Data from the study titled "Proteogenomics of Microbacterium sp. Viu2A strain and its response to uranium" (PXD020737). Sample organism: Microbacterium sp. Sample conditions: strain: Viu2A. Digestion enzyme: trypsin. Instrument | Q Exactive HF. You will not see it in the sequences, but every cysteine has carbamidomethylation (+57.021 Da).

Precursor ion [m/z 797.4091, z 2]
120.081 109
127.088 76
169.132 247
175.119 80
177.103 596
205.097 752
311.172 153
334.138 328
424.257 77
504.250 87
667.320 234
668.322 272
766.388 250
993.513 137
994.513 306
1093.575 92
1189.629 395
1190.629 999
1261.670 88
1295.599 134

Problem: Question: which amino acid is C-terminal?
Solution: Arginine, R.

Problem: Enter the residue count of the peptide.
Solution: The peptide has 15 residues.

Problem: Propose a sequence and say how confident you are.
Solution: GFEAPVNLVYSAGNR (confident, 99%)

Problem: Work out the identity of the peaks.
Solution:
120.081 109 Imm-F
127.088 76 ?
169.132 247 ?
175.119 80 y1
177.103 596 a2
205.097 752 b2
311.172 153 int. PVN
334.138 328 b3
424.257 77 int. PVNL
504.250 87 y5
667.320 234 y6
668.322 272 ?
766.388 250 y7
993.513 137 y9
994.513 306 ?
1093.575 92 ?
1189.629 395 y11
1190.629 999 ?
1261.670 88 ?
1295.599 134 ?

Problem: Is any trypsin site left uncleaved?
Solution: No, none.